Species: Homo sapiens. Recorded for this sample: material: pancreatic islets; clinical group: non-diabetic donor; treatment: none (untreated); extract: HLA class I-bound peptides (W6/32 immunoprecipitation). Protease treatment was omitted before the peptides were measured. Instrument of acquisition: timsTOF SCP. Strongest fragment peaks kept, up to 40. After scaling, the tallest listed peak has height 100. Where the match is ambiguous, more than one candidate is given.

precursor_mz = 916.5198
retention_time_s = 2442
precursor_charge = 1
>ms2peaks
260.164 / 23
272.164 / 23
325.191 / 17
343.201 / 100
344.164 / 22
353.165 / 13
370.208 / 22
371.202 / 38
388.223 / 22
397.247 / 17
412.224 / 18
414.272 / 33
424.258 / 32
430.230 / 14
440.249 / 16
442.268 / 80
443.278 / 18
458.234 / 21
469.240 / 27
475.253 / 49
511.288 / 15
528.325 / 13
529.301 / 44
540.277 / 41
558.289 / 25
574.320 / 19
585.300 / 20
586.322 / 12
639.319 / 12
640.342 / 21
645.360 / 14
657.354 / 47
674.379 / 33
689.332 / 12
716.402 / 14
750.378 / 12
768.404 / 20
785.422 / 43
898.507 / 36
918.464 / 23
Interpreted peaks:
y2	260.164
b3	272.164
b4-H2O	325.191
b4	343.201
internal SQQ	344.164
y3-H2O	370.208
y3	388.223
a5	414.272
b5-H2O	424.258
b5	442.268
b5 M+1	443.278
y4-NH3	458.234
y4	475.253
b6-H2O	511.288
b6	529.301
y5	574.320
b7-NH3	640.342
y6	645.360
b7	657.354
y7	716.402
b8-NH3	768.404
b8	785.422
parent-H2O	898.507
Interpretation: SLAAVSQQL (very strong)
Calculated monoisotopic mass: 915.5025 Da | Bond coverage: 7 of 8 | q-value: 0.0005 | Protein match: Talin-1 (TLN1, Q9Y490) | Residues the ladder does not order: S1-L2